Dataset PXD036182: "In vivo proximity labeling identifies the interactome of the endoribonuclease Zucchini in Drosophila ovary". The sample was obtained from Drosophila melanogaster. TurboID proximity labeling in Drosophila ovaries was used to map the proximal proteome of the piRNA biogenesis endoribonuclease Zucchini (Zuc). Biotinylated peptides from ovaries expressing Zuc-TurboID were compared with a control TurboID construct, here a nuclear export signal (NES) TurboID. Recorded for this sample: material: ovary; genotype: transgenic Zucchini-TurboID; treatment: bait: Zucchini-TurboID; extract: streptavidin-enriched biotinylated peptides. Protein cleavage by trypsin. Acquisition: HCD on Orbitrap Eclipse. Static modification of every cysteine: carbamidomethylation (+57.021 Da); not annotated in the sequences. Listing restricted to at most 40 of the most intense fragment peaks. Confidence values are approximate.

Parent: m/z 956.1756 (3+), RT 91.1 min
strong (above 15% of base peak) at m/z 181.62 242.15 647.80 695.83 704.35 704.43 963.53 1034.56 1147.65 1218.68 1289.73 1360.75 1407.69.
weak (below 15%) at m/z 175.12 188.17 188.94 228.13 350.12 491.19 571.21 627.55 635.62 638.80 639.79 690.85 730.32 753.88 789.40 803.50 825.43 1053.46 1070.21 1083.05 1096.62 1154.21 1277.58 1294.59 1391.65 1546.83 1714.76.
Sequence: QLLETHQSNENIVAAALACVTTLTLR, 0.90
Formula: C122H208N36O41S
Precursor mass error: +1.1 ppm
Cleavages seen: 12 of 25
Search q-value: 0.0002
Source protein: Armadillo repeat-containing protein 6 homolog (CG5721, Q7K486)
Precursor neutral mass: 2865.505 Da
Stretches of unproven order: Q1-L2, L3-N11, T21-L25
Peaks accounted for: y1 (175.12); int NI (228.13); b2 (242.15); b11-H2O^2+ (638.80); b11^2+ (647.80); b12-NH3^2+ (695.83); b12^2+ (704.35); y6 (704.43); b13^2+ (753.88); b14^2+ (789.40); y7 (803.50); y8 (963.53); y9 (1034.56); y10 (1147.65); y11 (1218.68); b11-NH3 (1277.58); y12 (1289.73); b11 (1294.59); y13 (1360.75); b12 (1407.69)